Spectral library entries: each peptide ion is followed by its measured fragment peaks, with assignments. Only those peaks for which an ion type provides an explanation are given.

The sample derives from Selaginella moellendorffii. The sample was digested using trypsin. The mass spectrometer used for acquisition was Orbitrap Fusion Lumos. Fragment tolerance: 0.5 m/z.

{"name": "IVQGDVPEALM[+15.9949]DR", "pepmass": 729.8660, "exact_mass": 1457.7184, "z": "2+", "peaks": {"550.38": [61, "y4"],"594.53": [54, "b6-H2O"],"595.45": [65, "b6-NH3"],"612.48": [301, "b6"],"613.46": [52, "b6 isotope"],"621.53": [90, "y5"],"624.02": [446, "y11++"],"709.38": [132, "b7"],"847.58": [1000, "y7"],"848.57": [307, "y7 isotope"],"909.68": [45, "b9"],"928.78": [102, "y8-H2O"],"946.71": [150, "y8"],"1061.71": [48, "y9"],"1118.76": [215, "y10"],"1119.70": [75, "y10 isotope"]}}
How sure: 0.99

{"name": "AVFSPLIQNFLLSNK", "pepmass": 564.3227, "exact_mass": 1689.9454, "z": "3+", "peaks": {"348.32": [99, "y3"],"405.37": [63, "b4"],"461.43": [144, "y4"],"462.41": [44, "y4 isotope"],"482.52": [133, "y8++"],"574.43": [164, "y5"],"575.51": [33, "y5 isotope"],"615.83": [222, "b11++"],"644.21": [207, "y11++"],"672.67": [181, "b12++"],"687.79": [133, "y12++"],"721.55": [101, "y6"],"722.74": [38, "y6 isotope"],"728.61": [99, "b7"],"729.55": [44, "b7 isotope"],"761.27": [1000, "y13++"],"818.62": [30, "y7-NH3"],"835.65": [111, "y7"],"836.73": [30, "y7 isotope"],"856.76": [38, "b8"],"963.79": [33, "y8"]}}
How sure: 0.99

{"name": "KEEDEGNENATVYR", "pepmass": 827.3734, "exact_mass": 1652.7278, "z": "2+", "peaks": {"502.39": [377, "b4"],"538.42": [424, "y4"],"609.59": [202, "y5"],"723.67": [440, "y6"],"774.63": [182, "a7"],"1023.69": [787, "y9"],"1024.64": [292, "y9 isotope"],"1152.83": [1000, "y10"],"1153.83": [381, "y10 isotope"],"1267.86": [425, "y11"],"1397.04": [390, "y12"],"1526.03": [206, "y13"]}}
How sure: 0.99

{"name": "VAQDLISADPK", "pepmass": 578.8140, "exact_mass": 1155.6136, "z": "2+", "peaks": {"244.17": [206, "y2"],"359.42": [216, "y3"],"517.44": [453, "y5"],"518.47": [101, "y5 isotope"],"527.40": [197, "b5"],"529.56": [81, "y10++"],"569.68": [1000, "prec-H2O++"],"630.41": [388, "y6"],"631.49": [117, "y6 isotope"],"640.50": [255, "b6"],"743.59": [195, "y7"],"780.52": [88, "b8-H2O"],"798.46": [140, "b8"],"858.71": [218, "y8"],"913.64": [424, "b9"],"914.68": [172, "b9 isotope"],"986.79": [158, "y9"],"987.73": [89, "y9 isotope"],"1010.85": [184, "b10"],"1011.76": [107, "b10 isotope"]}}
How sure: 0.99